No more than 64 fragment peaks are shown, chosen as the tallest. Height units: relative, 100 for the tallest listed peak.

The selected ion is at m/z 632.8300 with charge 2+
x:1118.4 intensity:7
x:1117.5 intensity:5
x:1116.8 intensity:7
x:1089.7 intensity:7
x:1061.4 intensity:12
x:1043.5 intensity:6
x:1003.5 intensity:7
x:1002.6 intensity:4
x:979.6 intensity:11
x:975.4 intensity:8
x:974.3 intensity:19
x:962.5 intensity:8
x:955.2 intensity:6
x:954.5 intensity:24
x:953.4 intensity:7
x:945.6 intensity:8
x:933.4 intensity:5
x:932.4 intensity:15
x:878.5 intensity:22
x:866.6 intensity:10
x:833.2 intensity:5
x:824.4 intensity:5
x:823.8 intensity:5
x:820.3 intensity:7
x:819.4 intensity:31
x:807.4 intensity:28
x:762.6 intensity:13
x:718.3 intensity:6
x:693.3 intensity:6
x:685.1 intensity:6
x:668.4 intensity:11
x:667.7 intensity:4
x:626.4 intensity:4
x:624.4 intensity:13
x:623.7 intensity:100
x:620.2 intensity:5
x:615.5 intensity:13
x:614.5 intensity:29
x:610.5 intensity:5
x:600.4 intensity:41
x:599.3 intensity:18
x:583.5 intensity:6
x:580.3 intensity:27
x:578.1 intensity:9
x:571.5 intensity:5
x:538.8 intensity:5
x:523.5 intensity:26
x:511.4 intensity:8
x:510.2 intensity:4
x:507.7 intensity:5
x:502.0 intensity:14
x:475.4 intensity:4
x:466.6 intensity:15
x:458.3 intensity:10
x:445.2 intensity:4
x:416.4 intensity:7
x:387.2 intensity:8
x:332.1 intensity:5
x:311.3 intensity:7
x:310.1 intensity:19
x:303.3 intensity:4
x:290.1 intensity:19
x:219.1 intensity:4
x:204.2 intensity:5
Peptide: LGDTANINYVGK (confidence 99%)
PTMs: none
Molecular formula: C55H89N15O19
Calculated mass: 1263.6459 Da
Matched intensity: 35%
Taxon: Butyrivibrio fibrisolvens
Observed mass: 1263.645 Da
What each peak is: y2+ (204.2) | y3+ (303.3) | b4+ (387.2) | b5+ (458.3) | y5+ (580.3) | precursor-H2O++ (623.7) | b7-NH3+ (668.4) | y6+ (693.3) | y7+ (807.4) | y8+ (878.5) | b9-NH3+ (945.6) | b9+ (962.5) | y9+ (979.6) | b10-H2O+ (1043.5) | b10+ (1061.4) | b11+ (1118.4)

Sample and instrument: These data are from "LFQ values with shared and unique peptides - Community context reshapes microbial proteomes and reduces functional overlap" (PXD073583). Recorded for this sample: medium: YCFA medium. Protease used: trypsin. Fragmentation: CID. Fragment tolerance: 0.5 m/z.